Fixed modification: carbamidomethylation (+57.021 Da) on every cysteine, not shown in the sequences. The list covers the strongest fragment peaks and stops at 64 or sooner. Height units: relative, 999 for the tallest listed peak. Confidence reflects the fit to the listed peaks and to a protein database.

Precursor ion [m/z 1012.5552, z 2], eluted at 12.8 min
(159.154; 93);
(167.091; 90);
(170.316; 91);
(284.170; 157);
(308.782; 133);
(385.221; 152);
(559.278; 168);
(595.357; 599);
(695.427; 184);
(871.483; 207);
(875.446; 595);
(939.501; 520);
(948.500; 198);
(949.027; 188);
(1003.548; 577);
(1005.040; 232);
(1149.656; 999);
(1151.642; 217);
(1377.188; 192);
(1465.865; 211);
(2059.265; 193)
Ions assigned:
y10	1149.66
y5	595.36
b8	875.45
precursor-H2O++	1003.55
b17++	939.50
y13	1465.87
y17++	948.50
b5	559.28
y2	284.17
y3	385.22
Match: KSDLDTSKPLSEKPITHK
Estimated probability: 90%
Modified residues: none | Precursor mass error: +0.4 ppm | Explained intensity: 70% | Protein's organism: Homo sapiens

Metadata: The sample was obtained from Homo sapiens. Conditions of this sample: run type: fraction series; strain: Hep3B; material: cells; health: hepatocellular carcinoma; method: Q Exactive, data-dependent LC-MS/MS; fraction: fraction 24. The fragmentation method was HCD.